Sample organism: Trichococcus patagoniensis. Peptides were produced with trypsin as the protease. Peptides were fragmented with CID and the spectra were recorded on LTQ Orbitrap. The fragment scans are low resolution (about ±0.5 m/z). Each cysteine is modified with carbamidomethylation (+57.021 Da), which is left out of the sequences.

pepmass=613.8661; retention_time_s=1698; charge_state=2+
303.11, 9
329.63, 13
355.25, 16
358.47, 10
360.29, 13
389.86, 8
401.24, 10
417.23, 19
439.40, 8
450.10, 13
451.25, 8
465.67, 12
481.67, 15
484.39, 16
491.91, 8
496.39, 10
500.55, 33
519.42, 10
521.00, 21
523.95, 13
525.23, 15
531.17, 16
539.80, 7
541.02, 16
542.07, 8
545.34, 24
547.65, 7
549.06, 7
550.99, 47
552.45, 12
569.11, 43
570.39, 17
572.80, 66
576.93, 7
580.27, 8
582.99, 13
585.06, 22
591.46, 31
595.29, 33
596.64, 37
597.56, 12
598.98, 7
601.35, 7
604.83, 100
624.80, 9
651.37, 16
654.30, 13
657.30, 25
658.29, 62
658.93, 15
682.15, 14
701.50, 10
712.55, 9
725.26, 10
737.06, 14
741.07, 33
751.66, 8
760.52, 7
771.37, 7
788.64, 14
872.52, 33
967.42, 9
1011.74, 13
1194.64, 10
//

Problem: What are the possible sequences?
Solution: ILQTILQNGAR
Estimated probability: 99%

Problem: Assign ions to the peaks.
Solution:
ion	m/z
y3	303.11
y6^2	329.63
b3	355.25
y4	417.23
b4-NH3	439.40
y5	545.34
parent-H2O^2	604.83
y6	658.29
y7	771.37
y8	872.52

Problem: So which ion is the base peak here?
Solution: That peak, m/z 604.83, is parent-H2O^2: the whole peptide after loss of water.

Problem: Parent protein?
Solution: tRNA modification GTPase MnmE (mnmE, A0A2T5IIH8), residues 102 to 112.

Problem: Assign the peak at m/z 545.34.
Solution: That's y5 at m/z 545.34, in other words the last 5 residues (QNGAR), charge 1+.

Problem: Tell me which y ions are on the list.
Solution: y3, y4, y5, y6, y7 and y8.